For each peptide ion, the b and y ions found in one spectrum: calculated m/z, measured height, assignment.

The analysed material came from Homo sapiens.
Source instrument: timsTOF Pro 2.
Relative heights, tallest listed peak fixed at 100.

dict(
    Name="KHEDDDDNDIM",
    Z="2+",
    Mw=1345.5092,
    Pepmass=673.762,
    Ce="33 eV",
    peak_list=[(263.142, 42, "y(2)"), (395.204, 71, "b(3)"), (625.258, 63, "b(5)"), (740.285, 100, "b(6)"), (855.312, 23, "b(7)"), (1084.381, 40, "b(9)"), (1197.465, 21, "b(10)")]
)

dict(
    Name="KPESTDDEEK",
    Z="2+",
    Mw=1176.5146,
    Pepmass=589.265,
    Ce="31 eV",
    peak_list=[(276.155, 67, "y(2)"), (355.198, 76, "b(3)"), (405.198, 57, "y(3)"), (520.225, 100, "y(4)"), (543.277, 46, "b(5)"), (658.304, 79, "b(6)"), (736.300, 61, "y(6)"), (773.331, 67, "b(7)"), (823.332, 63, "y(7)"), (902.374, 33, "b(8)"), (952.374, 34, "y(8)"), (1031.416, 52, "b(9)"), (1049.427, 69, "y(9)")]
)

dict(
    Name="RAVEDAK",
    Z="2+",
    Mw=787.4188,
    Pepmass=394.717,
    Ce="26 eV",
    peak_list=[(218.150, 25, "y(2)"), (327.214, 19, "b(3)"), (333.177, 21, "y(3)"), (456.257, 31, "b(4)"), (462.219, 33, "y(4)"), (561.288, 25, "y(5)"), (571.283, 100, "b(5)"), (632.325, 11, "y(6)"), (642.321, 50, "b(6)")]
)

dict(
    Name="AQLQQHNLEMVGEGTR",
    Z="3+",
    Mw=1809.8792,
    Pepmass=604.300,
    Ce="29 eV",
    peak_list=[(200.103, 16, "b(2)"), (333.188, 24, "y(3)"), (410.707, 43, "b(7)(2+)"), (462.231, 6, "y(4)"), (467.249, 24, "b(8)(2+)"), (496.247, 32, "y(9)(2+)"), (519.252, 100, "y(5)"), (531.770, 29, "b(9)(2+)"), (553.269, 13, "y(10)(2+)"), (597.290, 31, "b(10)(2+)"), (618.321, 6, "y(6)"), (621.798, 27, "y(11)(2+)"), (685.828, 13, "y(12)(2+)"), (706.363, 23, "b(6)"), (749.361, 13, "y(7)"), (749.857, 34, "y(13)(2+)"), (768.367, 30, "b(14)(2+)"), (806.399, 44, "y(14)(2+)"), (820.406, 38, "b(7)"), (878.404, 13, "y(8)"), (933.490, 6, "b(8)"), (1062.533, 14, "b(9)")]
)

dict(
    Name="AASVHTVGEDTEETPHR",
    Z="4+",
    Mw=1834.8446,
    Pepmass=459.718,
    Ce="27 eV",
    peak_list=[(255.643, 54, "y(4)(2+)"), (312.178, 27, "y(2)"), (320.164, 38, "y(5)(2+)"), (409.231, 100, "y(3)"), (426.714, 53, "b(9)(2+)"), (435.209, 53, "y(7)(2+)"), (510.278, 55, "y(4)"), (567.289, 42, "b(6)"), (635.289, 58, "y(11)(2+)"), (639.321, 49, "y(5)"), (666.357, 55, "b(7)"), (723.378, 10, "b(8)"), (768.363, 26, "y(6)"), (984.438, 38, "y(8)")]
)

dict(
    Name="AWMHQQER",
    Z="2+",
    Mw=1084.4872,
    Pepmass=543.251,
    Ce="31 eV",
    peak_list=[(258.124, 47, "b(2)"), (389.164, 91, "b(3)"), (432.220, 71, "y(3)"), (526.223, 59, "b(4)"), (560.279, 80, "y(4)"), (654.282, 12, "b(5)"), (697.338, 100, "y(5)"), (828.378, 14, "y(6)")]
)

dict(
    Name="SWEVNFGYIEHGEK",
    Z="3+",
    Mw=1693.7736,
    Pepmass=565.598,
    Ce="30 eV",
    peak_list=[(274.119, 46, "b(2)"), (356.685, 100, "y(6)(2+)"), (403.161, 41, "b(3)"), (470.236, 63, "y(4)"), (502.230, 40, "b(4)"), (597.283, 41, "y(10)(2+)"), (599.278, 44, "y(5)"), (712.362, 63, "y(6)"), (875.426, 17, "y(7)"), (932.447, 16, "y(8)")]
)

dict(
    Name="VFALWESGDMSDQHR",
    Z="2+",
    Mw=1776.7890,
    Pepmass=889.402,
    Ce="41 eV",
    peak_list=[(318.181, 23, "b(3)"), (617.345, 88, "b(5)"), (890.441, 81, "b(8)"), (945.384, 23, "y(8)"), (1032.416, 100, "y(9)")]
)